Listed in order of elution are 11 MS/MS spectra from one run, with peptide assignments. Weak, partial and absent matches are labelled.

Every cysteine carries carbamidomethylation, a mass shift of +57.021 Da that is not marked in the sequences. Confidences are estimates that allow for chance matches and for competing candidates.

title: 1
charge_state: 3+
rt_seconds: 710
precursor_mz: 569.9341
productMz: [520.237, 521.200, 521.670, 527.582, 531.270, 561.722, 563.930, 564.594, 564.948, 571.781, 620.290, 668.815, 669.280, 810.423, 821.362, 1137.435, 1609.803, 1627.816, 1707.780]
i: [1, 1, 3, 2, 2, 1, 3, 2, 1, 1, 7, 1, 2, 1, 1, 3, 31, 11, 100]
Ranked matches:
1. EREPEAASSRGS[Phospho]PVR - 0.45
2. EREPEAASS[Phospho]RGSPVR - 0.10
Identified fragments for the first candidate: y4-H2O at 520.24, p-H2O^3 at 563.93, b12-H3PO4^2 at 620.29, b13-H3PO4^2 at 668.82, b12^2 at 669.28, y7-NH3 at 821.36, p at 1707.78

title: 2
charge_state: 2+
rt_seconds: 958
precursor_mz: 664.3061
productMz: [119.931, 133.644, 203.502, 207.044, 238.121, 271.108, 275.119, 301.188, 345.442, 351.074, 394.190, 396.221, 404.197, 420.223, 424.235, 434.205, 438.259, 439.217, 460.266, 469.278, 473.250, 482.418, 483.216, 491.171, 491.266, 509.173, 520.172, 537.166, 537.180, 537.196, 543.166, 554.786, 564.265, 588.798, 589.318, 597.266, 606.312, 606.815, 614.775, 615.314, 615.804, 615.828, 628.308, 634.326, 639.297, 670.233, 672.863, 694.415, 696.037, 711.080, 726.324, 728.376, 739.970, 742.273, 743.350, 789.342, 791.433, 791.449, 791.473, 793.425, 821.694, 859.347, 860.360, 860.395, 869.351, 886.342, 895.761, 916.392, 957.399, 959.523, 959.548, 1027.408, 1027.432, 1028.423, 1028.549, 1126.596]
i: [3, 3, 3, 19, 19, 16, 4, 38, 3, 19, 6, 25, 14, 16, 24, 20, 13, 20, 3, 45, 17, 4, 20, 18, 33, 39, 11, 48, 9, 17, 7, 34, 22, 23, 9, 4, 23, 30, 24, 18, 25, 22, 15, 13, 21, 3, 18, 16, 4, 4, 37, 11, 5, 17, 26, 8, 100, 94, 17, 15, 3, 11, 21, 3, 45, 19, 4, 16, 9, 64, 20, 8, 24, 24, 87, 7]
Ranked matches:
1. NSS[Phospho]PAPPQPAPGK - 0.45
2. NS[Phospho]SPAPPQPAPGK - 0.45
Identified fragments for the first candidate: b3-H3PO4 at 271.11, y3 at 301.19, b3-H2O at 351.07, y8^2 at 396.22, internal-PPQP at 420.22, y5 at 469.28, a5 at 509.17, b5 at 537.17, p-H3PO4^2 at 615.31, y8 at 791.43, b8 at 859.35, y10 at 959.52, b10 at 1027.43, y11-H3PO4 at 1028.55

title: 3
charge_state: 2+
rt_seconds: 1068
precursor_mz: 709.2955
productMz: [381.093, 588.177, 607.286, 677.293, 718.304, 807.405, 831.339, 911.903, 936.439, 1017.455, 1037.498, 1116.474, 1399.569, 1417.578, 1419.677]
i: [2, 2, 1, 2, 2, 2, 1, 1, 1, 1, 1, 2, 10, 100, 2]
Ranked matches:
1. Y[Phospho]HTESLQNMSK - 0.90
Chemical formula: C56H89N16O23PS
Identified fragments: b2 at 381.09, y5 at 607.29, y7 at 807.41, y8 at 936.44, y9 at 1037.50, p at 1417.58

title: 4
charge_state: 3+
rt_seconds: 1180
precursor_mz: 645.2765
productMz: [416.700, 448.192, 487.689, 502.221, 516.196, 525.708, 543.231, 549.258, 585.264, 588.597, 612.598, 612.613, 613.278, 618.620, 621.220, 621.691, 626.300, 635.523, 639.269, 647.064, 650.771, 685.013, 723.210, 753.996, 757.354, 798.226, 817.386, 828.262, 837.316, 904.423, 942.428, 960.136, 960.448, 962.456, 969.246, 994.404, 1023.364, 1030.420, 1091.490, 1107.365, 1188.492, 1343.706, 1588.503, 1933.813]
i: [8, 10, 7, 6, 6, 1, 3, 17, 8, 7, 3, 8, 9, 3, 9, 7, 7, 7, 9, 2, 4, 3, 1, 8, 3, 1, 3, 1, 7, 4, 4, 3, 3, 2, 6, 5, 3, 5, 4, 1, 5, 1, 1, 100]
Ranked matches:
1. TERDT[Phospho]PGHGSGWAETPR - 0.90
Chemical formula: C77H117N26O31P
Identified fragments: b8^2 at 487.69, b4 at 502.22, b9^2 at 516.20, y10^2 at 549.26, b5-H3PO4 at 585.26, p-H3PO4^3 at 612.61, y12^2 at 626.30, p-H2O^3 at 639.27, b7 at 837.32, y9-H2O at 942.43, y9 at 960.45, p at 1933.81

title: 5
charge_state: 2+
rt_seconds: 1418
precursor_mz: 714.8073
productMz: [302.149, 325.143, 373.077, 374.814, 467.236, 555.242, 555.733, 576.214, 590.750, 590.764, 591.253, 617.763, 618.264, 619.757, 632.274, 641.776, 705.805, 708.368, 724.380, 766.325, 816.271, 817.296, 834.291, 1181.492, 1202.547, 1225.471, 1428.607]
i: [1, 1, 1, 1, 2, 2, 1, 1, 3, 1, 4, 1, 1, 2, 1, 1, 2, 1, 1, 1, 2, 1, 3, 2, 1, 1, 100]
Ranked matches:
1. FTAFKEEY[Phospho]EGK - 0.90
Chemical formula: C63H90N13O23P
Identified fragments: b3-H2O at 302.15, b4 at 467.24, y8^2 at 555.24, y4 at 576.21, y9^2 at 590.75, y9^2 iso1 at 591.25, y10-H2O^2 at 632.27, b10^2 at 641.78, p-H2O^2 at 705.81, b6 at 724.38, y6-H2O at 816.27, y6 at 834.29, b9 at 1225.47

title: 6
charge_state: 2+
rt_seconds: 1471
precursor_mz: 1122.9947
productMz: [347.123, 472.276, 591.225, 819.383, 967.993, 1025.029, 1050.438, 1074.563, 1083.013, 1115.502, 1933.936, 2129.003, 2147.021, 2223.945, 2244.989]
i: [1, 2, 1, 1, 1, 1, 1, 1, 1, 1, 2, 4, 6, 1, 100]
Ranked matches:
1. GSS[Phospho]PSIRPIQGSQGSSS[Phospho]PVEK - 0.20
2. GS[Phospho]SPSIRPIQGSQGSSS[Phospho]PVEK - 0.05
3. GSS[Phospho]PSIRPIQGSQGS[Phospho]SSPVEK - 0.05
4. GSS[Phospho]PSIRPIQGSQGSS[Phospho]SPVEK - 0.05
Identified fragments for the first candidate: y4 at 472.28, b6-H2O at 591.23, y18 at 1933.94, p at 2244.99

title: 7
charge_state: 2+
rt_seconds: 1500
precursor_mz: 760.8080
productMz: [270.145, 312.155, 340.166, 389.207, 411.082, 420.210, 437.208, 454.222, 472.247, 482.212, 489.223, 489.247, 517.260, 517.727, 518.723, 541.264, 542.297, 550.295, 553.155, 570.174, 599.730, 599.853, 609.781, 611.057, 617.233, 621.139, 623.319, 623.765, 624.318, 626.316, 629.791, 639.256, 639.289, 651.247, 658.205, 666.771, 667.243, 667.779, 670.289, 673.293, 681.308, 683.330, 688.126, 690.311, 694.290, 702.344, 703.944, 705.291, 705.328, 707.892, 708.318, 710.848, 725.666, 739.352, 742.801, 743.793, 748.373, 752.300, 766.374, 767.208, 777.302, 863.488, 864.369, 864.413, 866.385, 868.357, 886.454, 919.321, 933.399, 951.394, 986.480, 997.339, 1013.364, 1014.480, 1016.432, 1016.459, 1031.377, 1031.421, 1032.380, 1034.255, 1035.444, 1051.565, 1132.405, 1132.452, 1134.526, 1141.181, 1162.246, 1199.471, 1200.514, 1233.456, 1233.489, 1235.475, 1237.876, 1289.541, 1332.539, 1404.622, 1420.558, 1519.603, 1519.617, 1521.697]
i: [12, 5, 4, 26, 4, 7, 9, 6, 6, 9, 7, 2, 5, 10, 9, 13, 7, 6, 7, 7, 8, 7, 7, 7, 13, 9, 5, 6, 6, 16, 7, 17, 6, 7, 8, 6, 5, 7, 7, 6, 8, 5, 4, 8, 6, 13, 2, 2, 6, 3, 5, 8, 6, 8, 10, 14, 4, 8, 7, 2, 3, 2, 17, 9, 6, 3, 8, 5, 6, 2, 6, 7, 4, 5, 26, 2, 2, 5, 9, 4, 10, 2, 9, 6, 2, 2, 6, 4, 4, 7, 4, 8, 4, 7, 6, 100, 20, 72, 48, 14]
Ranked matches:
1. TSVTTS[Phospho]PQSDMMR - 0.90
2. TSVTT[Phospho]SPQSDMMR - 0.10
Chemical formula: C56H98N17O26PS2
Identified fragments for the first candidate: b3-H2O at 270.15, b4 at 389.21, y3 at 437.21, b5-H2O at 472.25, y9-H3PO4^2 at 517.73, y10^2 at 617.23, y5 at 639.26, y11^2 at 666.77, p-NH3^2 at 752.30, y7 at 864.37, y8-H3PO4 at 933.40, b9-H2O at 951.39, y8-H2O at 1013.36, y8 at 1031.38, y9 at 1132.41, y10 at 1233.46, y11 at 1332.54

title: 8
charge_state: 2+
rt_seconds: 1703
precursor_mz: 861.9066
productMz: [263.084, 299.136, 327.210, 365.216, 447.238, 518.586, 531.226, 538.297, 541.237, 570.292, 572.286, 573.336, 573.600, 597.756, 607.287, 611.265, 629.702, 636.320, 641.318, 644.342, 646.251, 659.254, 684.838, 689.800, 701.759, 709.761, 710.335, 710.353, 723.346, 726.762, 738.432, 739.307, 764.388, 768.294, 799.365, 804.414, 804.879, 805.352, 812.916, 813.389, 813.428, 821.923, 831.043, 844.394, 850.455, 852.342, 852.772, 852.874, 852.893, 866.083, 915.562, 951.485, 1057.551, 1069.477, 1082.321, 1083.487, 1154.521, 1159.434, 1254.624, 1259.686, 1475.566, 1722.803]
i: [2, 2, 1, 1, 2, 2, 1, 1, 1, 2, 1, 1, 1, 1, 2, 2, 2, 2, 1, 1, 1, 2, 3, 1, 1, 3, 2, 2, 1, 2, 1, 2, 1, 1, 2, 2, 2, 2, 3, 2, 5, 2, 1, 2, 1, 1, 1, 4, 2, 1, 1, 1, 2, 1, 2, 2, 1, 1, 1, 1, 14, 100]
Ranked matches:
1. LPSGSGAAS[Phospho]PTGSAVDIR - 0.65
2. LPSGSGAASPTGS[Phospho]AVDIR - 0.15
3. LPSGSGAASPT[Phospho]GSAVDIR - 0.10
Identified fragments for the first candidate: b7 at 570.29, y5 at 573.34, b8 at 641.32, b9-H3PO4 at 710.35, y17^2 at 805.35, p-H3PO4^2 at 812.92, p-H2O^2 at 852.89, p at 1722.80

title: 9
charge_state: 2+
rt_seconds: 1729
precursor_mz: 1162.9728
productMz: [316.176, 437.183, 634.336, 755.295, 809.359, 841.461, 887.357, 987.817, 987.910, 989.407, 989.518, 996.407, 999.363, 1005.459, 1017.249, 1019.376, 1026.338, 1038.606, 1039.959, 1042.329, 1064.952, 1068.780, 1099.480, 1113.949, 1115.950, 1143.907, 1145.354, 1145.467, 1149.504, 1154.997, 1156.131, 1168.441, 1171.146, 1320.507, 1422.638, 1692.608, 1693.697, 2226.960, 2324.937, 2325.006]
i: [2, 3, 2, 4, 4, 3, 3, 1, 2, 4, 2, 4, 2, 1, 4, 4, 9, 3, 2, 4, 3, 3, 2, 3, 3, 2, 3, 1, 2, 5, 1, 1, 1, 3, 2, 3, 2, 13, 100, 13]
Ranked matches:
1. ADFTVVAGDEGSSTTGGSS[Phospho]EENK - 0.15
2. ADFTVVAGDEGSSTTGGS[Phospho]SEENK - 0.15
3. ADFTVVAGDEGSST[Phospho]TGGSSEENK - 0.10
4. ADFTVVAGDEGSSTT[Phospho]GGSSEENK - 0.10
Identified fragments for the first candidate: y18-H2O^2 at 887.36, y20-NH3^2 at 987.91, y20^2 at 996.41, b10 at 1005.46, b12 at 1149.50, y13 at 1320.51, y17 at 1692.61, y18-H3PO4 at 1693.70, p at 2324.94

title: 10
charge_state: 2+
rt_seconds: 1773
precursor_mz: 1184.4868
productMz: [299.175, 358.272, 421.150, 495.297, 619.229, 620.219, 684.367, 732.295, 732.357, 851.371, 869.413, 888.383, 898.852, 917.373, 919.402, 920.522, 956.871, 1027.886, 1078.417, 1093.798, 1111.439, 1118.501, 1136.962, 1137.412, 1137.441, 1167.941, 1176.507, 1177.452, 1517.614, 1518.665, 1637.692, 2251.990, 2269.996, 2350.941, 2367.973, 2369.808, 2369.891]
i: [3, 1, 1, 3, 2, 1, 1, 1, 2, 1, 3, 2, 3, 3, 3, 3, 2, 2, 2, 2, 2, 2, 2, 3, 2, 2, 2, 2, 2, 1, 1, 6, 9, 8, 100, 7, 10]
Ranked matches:
1. VLQAQGSS[Phospho]DPEEESVLY[Phospho]SNR - 0.50
2. VLQAQGSS[Phospho]DPEEESVLYS[Phospho]NR - 0.30
Identified fragments for the first candidate: y4 at 619.23, b7 at 684.37, y5 at 732.30, b8 at 851.37, y18^2 at 1078.42, y9 at 1176.51, y12 at 1517.61, p at 2367.97

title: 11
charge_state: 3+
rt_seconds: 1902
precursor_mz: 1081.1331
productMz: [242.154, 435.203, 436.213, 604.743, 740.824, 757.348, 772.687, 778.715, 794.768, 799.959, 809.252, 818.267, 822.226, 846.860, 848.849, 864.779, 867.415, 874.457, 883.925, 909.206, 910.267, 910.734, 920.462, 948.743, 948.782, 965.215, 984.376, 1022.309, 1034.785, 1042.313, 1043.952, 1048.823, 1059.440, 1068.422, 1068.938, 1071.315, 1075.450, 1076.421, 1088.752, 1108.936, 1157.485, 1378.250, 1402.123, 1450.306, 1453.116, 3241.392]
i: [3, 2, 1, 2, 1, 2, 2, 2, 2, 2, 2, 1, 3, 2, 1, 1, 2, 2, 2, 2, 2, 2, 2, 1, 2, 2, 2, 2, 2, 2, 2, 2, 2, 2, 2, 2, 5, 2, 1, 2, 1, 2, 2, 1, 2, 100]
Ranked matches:
1. QLT[Phospho]PPEGSSKSEQDQAENEGEDSAVLMER - 0.35
2. QLTPPEGSSKS[Phospho]EQDQAENEGEDSAVLMER - 0.15
3. QLTPPEGS[Phospho]SKSEQDQAENEGEDSAVLMER - 0.05
4. QLTPPEGSS[Phospho]KSEQDQAENEGEDSAVLMER - 0.05
Identified fragments for the first candidate: b2 at 242.15, y3 at 435.20, b15^2 at 846.86, y8 at 920.46, b19-H2O^2 at 1059.44, b19^2 at 1068.42, y19^2 at 1068.94, p-NH3^3 at 1075.45, p at 3241.39

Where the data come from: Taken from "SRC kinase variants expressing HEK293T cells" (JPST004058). Species of origin: Homo sapiens. Recorded for this sample: strain: HEK293T; material: cell lysate; extract: TiO2 phosphopeptide enrichment. The digest was prepared with trypsin.